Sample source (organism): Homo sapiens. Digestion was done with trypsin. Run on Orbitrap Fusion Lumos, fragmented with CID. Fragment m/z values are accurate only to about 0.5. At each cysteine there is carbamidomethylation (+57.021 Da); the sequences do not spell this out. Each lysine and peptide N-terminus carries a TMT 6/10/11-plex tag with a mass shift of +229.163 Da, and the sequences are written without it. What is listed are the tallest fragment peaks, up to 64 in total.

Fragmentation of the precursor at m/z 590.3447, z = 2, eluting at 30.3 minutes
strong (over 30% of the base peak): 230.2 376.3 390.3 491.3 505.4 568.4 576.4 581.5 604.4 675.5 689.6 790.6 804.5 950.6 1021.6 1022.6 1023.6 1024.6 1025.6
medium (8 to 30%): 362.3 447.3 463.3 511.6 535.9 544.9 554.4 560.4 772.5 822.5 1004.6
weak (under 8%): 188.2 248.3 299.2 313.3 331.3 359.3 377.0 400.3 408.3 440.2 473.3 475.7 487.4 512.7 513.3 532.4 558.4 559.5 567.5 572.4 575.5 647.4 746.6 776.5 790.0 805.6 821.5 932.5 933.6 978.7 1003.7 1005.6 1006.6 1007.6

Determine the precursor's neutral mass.
1178.675 Da; that is (m/z − 1.00728) times 2.

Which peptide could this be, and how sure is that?
M(+15.99)GAVAEK
Match probability: 98%

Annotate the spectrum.
y_1-NH3 359.3; y_1 376.3; y_2 505.4; y_3-H2O 558.4; y_3 576.4; p-H2O(2+) 581.5; b_4 604.4; a_5 647.4; y_4 675.5; a_6 776.5; b_6 804.5; b_6+i 805.6